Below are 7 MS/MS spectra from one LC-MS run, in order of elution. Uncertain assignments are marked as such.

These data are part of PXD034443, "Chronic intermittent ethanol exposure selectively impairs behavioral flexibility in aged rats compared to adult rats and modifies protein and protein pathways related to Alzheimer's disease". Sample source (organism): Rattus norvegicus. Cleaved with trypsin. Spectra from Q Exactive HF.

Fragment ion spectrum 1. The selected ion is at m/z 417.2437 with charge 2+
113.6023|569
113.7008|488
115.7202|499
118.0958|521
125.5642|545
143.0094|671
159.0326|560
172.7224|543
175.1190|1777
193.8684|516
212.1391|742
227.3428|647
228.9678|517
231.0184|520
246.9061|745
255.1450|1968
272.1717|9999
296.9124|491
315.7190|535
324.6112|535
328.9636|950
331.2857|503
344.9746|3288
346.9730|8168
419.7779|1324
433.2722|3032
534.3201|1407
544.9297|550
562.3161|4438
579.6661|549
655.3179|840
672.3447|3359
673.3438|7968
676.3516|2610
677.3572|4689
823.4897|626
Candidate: unknown

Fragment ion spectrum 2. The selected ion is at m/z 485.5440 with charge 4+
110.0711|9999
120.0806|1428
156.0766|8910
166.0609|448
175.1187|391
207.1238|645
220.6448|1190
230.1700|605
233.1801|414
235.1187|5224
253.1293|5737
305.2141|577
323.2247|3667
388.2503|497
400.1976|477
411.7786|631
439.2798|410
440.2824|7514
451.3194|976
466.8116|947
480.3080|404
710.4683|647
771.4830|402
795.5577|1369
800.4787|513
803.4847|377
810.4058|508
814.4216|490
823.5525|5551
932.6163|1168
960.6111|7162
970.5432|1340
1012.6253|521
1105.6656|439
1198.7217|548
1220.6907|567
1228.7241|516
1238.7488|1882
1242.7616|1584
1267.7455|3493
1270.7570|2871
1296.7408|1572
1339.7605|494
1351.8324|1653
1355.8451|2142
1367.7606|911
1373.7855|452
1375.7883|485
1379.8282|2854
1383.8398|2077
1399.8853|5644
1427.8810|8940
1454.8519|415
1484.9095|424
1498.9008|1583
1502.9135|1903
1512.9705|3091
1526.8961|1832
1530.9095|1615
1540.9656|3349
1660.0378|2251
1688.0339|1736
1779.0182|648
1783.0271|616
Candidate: not identified

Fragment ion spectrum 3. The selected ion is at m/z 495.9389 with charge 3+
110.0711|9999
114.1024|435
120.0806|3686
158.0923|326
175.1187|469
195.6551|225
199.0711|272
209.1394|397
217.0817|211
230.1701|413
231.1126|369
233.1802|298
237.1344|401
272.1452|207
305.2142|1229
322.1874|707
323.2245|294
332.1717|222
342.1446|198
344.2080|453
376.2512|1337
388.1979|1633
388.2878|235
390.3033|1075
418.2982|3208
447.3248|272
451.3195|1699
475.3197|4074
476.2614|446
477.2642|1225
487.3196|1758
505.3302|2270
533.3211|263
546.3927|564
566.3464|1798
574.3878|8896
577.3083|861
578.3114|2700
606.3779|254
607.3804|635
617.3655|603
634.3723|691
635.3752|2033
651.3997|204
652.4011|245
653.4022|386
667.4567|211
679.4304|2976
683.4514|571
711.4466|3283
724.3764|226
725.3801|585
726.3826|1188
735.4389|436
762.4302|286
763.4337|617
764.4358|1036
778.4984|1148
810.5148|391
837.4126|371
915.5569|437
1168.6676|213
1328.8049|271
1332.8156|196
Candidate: unknown

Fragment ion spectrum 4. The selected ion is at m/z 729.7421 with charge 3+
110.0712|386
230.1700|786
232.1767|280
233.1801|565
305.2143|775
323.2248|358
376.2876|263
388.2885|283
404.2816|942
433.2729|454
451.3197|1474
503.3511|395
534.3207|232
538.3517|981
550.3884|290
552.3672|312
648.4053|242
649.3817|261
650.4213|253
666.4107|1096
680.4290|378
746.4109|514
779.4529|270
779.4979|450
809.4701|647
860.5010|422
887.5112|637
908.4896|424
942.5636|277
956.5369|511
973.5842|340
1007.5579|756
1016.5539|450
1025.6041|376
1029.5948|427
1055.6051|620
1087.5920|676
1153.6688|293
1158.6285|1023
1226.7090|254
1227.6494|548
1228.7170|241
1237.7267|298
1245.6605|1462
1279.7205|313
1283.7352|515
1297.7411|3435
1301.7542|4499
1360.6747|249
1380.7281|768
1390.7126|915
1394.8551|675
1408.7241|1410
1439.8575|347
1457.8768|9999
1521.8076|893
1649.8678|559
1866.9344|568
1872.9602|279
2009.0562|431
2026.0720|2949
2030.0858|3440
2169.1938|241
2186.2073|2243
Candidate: none found
Some peaks fit a peptide that may have been co-isolated: (+304.21)-VVFEQTK(+304.21) (2+), giving y1 451.3197, b2 503.3511, y2 552.3672, b3 650.4213, y3 680.4290, y4 809.4701, y5 956.5369, y6 1055.6051

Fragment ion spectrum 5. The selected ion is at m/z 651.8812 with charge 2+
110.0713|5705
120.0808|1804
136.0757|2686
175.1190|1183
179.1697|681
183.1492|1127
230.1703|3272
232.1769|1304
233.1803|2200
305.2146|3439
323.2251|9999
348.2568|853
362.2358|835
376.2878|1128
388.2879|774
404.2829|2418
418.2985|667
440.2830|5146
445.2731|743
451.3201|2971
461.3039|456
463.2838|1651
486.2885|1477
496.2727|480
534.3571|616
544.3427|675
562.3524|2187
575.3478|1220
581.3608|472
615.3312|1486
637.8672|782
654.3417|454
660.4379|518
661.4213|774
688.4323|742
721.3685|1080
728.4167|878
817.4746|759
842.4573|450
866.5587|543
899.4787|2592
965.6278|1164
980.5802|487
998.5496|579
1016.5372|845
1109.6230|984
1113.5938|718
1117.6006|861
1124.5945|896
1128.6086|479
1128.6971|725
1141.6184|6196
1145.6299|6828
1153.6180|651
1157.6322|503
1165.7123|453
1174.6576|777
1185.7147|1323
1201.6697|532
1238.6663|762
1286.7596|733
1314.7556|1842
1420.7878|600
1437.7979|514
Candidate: none found

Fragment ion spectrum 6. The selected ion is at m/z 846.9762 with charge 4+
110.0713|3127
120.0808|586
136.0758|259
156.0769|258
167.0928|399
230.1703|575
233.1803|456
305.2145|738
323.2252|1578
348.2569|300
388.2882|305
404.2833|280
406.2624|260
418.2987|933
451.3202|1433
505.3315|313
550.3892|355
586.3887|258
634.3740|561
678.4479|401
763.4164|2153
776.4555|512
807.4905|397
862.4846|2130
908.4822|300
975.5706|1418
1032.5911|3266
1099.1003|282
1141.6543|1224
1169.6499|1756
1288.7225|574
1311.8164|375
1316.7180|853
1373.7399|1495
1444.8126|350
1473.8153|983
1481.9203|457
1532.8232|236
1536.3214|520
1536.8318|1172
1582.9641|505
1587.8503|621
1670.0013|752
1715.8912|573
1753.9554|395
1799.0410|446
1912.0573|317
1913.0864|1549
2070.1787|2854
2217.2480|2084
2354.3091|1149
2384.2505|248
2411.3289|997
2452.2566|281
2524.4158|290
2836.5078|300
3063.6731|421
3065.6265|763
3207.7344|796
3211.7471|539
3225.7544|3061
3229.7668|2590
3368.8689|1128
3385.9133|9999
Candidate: no reliable match

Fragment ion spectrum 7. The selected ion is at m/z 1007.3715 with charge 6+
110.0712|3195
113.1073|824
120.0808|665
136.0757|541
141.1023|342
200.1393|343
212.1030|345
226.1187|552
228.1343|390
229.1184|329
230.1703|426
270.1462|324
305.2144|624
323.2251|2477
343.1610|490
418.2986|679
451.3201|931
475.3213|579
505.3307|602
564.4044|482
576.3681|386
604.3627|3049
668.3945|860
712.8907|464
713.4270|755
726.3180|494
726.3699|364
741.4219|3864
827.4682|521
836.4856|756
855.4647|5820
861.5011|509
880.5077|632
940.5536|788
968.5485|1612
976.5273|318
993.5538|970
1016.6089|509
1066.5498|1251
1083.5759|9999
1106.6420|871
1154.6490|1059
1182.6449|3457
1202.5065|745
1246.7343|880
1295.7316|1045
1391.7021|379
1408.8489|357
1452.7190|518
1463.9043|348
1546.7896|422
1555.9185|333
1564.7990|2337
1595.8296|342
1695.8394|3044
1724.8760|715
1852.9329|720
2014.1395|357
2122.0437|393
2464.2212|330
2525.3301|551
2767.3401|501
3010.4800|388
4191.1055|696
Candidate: no confident match